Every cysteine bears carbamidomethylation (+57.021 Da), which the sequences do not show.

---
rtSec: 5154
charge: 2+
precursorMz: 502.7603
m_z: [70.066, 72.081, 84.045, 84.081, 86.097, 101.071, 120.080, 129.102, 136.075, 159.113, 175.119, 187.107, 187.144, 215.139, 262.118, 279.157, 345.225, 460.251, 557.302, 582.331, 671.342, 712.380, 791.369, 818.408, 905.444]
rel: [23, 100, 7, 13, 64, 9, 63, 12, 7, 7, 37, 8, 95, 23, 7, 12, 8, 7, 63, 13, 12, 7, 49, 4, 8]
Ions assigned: 72.081 immonium V | 120.080 immonium F | 557.302 y5 | 175.119 y1 | 70.066 immonium P | 279.157 y5^2 | 671.342 y6 | 187.107 b2 | 905.444 y8 | 460.251 y4 | 159.113 a2 | 262.118 int(FN) | 818.408 y7
Ranked matches:
1) VSFNPAVDR (confidence 0.99)
Calculated mass: 1003.5087 Da; Backbone bonds with an ion: 6 of 8; Observed mass: 1003.506 Da

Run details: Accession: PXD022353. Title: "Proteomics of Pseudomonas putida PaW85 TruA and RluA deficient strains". Species sampled: Pseudomonas putida KT2440. Conditions of this sample: strain: PaW85 (KT2440 isogenic); material: whole cells; genotype: rluA deletion; medium: M9 glucose + casamino acids; time: mid-log phase. Proteins were subjected to digestion with trypsin. Data acquired on LTQ Orbitrap XL.